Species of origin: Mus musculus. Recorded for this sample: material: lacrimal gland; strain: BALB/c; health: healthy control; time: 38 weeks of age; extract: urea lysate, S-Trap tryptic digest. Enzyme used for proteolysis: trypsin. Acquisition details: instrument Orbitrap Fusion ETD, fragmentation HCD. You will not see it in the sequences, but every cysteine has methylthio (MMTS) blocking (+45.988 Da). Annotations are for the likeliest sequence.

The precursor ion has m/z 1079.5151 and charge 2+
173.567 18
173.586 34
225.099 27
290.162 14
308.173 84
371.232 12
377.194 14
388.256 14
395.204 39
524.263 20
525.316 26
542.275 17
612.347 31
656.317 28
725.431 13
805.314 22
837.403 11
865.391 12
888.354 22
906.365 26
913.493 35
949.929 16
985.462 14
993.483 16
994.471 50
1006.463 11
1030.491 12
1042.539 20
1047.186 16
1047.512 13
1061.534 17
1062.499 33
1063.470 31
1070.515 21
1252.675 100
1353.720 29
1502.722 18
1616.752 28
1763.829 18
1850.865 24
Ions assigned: 388.256 y3, 525.316 y4, 612.347 y5, 725.431 y6, 913.493 y8, 1042.539 y9, 1252.675 y11, 1353.720 y12, 1502.722 y13, 1616.752 y14, 1763.829 y15, 1850.865 y16, 994.471 y17++, 308.173 b3, 395.204 b4, 542.275 b5, 656.317 b6, 805.314 b7, 906.365 b8, 949.929 b17++, 1006.463 b18++, 371.232 y3-NH3, 985.462 y17-H2O++, 290.162 b3-H2O, 377.194 b4-H2O, 524.263 b5-H2O, 888.354 b8-H2O, 1070.515 precursor-H2O++, 225.099 int HS
Candidate: VAHSFNCTPIEGMLSHQLK, probability 99%
Molecular formula: C93H148N26O27S3
Theoretical neutral mass: 2157.0169 Da
Precursor mass error: -0.6 ppm
Share of listed intensity explained: 79%
Bonds covered: 15 of 18
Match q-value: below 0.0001
Species: Mus musculus